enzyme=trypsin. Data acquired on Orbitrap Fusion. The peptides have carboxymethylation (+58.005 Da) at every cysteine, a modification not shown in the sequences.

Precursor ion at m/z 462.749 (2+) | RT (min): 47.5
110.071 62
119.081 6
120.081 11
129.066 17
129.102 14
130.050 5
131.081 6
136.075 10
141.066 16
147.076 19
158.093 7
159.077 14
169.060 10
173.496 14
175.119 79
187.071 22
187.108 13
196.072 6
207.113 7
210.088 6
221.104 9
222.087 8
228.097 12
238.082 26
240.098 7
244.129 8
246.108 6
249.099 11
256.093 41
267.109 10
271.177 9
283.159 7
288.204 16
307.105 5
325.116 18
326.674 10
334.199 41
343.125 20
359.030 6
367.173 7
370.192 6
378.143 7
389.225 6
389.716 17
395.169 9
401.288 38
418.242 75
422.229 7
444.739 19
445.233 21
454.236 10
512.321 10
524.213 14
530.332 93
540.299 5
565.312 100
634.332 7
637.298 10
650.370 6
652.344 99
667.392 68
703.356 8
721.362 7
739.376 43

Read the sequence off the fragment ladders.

Neutral precursor mass: 923.483 Da, from m/z 462.749 at charge 2+.

y-ion series, C-terminus onward, starting at 19.018 (water plus a proton):
y1 175.119: +156.101 = R
y2 288.204: +113.085 = L/I
y3 401.288: +113.084 = L/I
y4 530.332: +129.044 = E
y5 667.392: +137.060 = H
Beyond the last y ion, up to the whole peptide (MH+): 257.10 = a mass that would fit A + W, or E + Q

Stepping through the b ions from the N-terminus, beginning from a proton (1.007):
b1 130.050: +129.043 = possibly E
b3 395.169: +265.119 = a mass that would fit H + Q
b4 524.213: +129.044 = E
b5 637.298: +113.085 = L/I
Subtract the last b ion from the whole peptide (MH+, less water): 269.18 = a mass that would fit L/I + R

b 130.050 plus y 667.392 differs from the neutral mass plus two protons by 128.06 = Q

Putting the steps together: <gap 129.043>QHELLR. This is not a full sequence. Any L could be I.

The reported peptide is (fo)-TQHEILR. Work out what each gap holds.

129.043 = (fo)-T (calculated 129.043)
Whole peptide: calculated 923.482 Da, measured 923.483.

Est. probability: 90%
Identified fragments: 175.12 = y1 | 288.20 = y2 | 401.29 = y3 | 530.33 = y4 | 667.39 = y5 | 334.20 = y5^2 | 130.05 = b1 | 395.17 = b3 | 524.21 = b4 | 637.30 = b5 | 158.09 = y1-NH3 | 271.18 = y2-NH3 | 512.32 = y4-H2O | 650.37 = y5-NH3 | 389.23 = y6-H2O^2 | 389.72 = y6-NH3^2 | 240.10 = b2-H2O | 378.14 = b3-NH3 | 367.17 = a3 | 454.24 = prec-NH3^2 | 110.07 = imm H